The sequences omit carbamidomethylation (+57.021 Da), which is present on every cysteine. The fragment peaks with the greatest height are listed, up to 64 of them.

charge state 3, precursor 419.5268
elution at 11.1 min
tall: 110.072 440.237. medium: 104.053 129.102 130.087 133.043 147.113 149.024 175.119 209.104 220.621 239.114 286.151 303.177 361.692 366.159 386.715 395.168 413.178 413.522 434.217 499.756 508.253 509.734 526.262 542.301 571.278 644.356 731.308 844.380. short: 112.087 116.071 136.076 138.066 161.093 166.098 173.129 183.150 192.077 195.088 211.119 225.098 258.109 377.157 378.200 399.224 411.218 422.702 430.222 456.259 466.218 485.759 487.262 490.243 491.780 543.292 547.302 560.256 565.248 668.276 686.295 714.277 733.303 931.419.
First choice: HTSSLCMHQR (prob. 0.99)
Mods: only the fixed ones; Error: +2.8 ppm; Explained intensity: 64%; Backbone bonds with an ion: 9 of 9; Protein match: Zinc finger protein 664 (ZNF664, Q8N3J9); Measured neutral mass: 1255.559 Da; Order not shown by the fragments: none
Assigned peaks:
* 175.119 = y1
* 303.177 = y2
* 440.237 = y3
* 220.621 = y3 2+
* 571.278 = y4
* 731.308 = y5
* 366.159 = y5 2+
* 422.702 = y6 2+
* 931.419 = y7
* 466.218 = y7 2+
* 509.734 = y8 2+
* 560.256 = y9 2+
* 239.114 = b2
* 413.178 = b4
* 526.262 = b5
* 686.295 = b6
* 286.151 = y2-NH3
* 714.277 = y5-NH3
* 395.168 = b4-H2O
* 508.253 = b5-H2O
* 668.276 = b6-H2O
* 211.119 = a2
* 413.522 = p-H2O 3+
* 104.053 = M immonium
* 110.072 = H immonium
* 112.087 = R-NH3 immonium
* 133.043 = C(cam) immonium

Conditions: Organism: Homo sapiens. Recorded for this sample: strain: U2OS; treatment: hydroxyurea; time: 2 h; extract: His10-SUMO-2 conjugate purification (denaturing). Proteins were proteolysed with trypsin. MS/MS fragmentation: HCD.